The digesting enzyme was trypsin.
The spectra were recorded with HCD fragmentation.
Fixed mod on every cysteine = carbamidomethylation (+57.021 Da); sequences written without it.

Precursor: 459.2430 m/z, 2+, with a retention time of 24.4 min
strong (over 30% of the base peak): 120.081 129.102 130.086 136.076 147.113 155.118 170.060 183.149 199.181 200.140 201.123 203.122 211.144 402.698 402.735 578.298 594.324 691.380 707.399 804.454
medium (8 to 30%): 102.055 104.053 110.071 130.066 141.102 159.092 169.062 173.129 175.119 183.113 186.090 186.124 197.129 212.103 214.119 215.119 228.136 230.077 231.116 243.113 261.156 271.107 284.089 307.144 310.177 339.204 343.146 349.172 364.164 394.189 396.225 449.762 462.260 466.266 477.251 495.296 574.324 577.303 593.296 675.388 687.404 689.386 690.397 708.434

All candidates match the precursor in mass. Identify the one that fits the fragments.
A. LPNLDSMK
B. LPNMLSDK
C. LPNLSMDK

B, namely LPNMLSDK. Matched b and y ions per candidate: 4 for A, 6 for B and 4 for C.

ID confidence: confident
Fragment annotation: 104.053 [imm M], 129.102 [y1-18], 130.086 [y1-17], 147.113 [y1], 183.149 [a2], 211.144 [b2], 349.172 [y3], 394.189 [y7-17^2+], 402.698 [y7^2+], 462.260 [y4], 593.296 [y5]